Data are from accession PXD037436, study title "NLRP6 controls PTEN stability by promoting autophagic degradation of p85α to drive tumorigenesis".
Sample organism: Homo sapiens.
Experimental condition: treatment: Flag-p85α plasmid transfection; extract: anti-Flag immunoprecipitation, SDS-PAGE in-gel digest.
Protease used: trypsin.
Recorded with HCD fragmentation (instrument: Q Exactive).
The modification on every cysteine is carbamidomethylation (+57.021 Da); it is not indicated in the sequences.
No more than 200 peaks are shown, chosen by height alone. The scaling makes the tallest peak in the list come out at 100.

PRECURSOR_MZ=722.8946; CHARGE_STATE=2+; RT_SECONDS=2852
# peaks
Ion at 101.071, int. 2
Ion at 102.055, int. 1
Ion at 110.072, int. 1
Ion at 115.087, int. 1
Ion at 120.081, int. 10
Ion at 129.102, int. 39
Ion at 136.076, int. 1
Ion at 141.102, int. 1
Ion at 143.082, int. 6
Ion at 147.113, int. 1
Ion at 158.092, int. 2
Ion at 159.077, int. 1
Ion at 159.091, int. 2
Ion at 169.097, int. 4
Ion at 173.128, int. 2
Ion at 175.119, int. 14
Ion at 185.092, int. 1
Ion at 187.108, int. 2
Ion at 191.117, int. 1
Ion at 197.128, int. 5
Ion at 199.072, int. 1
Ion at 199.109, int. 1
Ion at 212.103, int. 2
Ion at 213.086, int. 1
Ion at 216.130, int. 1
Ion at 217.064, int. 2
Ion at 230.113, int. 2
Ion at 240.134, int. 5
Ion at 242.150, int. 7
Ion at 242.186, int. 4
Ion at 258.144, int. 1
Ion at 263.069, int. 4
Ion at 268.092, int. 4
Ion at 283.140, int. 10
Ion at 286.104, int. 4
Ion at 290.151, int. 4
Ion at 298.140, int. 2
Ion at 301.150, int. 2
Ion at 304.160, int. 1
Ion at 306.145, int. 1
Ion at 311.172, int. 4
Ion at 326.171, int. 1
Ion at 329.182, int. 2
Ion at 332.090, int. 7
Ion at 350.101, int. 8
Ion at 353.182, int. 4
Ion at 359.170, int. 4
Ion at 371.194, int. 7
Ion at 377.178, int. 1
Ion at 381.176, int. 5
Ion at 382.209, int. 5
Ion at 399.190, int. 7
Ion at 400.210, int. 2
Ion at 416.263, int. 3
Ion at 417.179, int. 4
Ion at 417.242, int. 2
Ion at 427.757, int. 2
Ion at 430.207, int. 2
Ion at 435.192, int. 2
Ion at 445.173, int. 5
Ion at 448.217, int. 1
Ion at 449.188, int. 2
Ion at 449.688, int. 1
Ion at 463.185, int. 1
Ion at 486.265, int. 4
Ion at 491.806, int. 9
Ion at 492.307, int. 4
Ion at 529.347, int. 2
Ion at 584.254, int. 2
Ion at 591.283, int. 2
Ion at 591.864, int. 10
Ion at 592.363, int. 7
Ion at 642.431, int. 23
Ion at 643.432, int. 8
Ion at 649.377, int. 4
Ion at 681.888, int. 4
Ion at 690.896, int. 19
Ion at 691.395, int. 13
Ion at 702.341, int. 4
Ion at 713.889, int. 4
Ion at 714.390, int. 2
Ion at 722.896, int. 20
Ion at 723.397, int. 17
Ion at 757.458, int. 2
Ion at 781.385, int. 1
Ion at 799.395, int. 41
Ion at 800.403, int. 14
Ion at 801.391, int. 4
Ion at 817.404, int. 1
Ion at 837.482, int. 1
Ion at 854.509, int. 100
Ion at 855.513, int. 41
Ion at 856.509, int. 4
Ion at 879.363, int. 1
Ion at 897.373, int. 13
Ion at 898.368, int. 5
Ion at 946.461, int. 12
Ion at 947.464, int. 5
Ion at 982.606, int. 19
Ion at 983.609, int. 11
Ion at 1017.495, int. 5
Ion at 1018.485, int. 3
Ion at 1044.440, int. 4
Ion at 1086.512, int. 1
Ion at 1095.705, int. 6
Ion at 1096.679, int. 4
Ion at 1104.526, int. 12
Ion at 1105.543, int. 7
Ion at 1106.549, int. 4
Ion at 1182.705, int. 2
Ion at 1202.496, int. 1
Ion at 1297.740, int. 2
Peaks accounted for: 101.071 immonium Q, 158.092 y1-NH3+, 175.119 y1+, 185.092 PD-CO internal, 199.072 b2-CH4SO+, 213.086 PD internal, 242.150 IQ internal, 242.186 IK internal, 263.069 b2+, 286.104 b3-CH4SO+, 326.171 PDL internal, 332.090 b3-H2O+, 350.101 b3+, 399.190 b4-CH4SO+, 416.263 y3+, 427.757 y7++, 435.192 a4+, 445.173 b4-H2O+, 463.185 b4+, 491.806 y8++, 492.307 y8++ isotope, 529.347 y4+, 591.283 b5+, 591.864 y10++, 592.363 y10++ isotope, 642.431 y5+, 643.432 y5+ isotope, 649.377 y11++, 690.896 precursor-CH4SO++, 691.395 precursor-CH4SO++ isotope, 713.889 precursor-H2O++, 714.390 precursor-H2O++ isotope, 722.896 precursor++, 723.397 precursor++ isotope, 757.458 y6+, 837.482 y7-NH3+, 854.509 y7+, 855.513 y7+ isotope, 856.509 y7+ 2nd isotope, 982.606 y8+, 983.609 y8+ isotope, 1182.705 y10+, 1297.740 y11+
Possible sequences:
1) M(+15.99)N(+0.98)SIKPDLIQLR: confident, 99%
Calculated monoisotopic mass: 1443.7756 Da | Backbone bonds with an ion: 10 of 11 | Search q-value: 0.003 | Observed mass: 1443.775 Da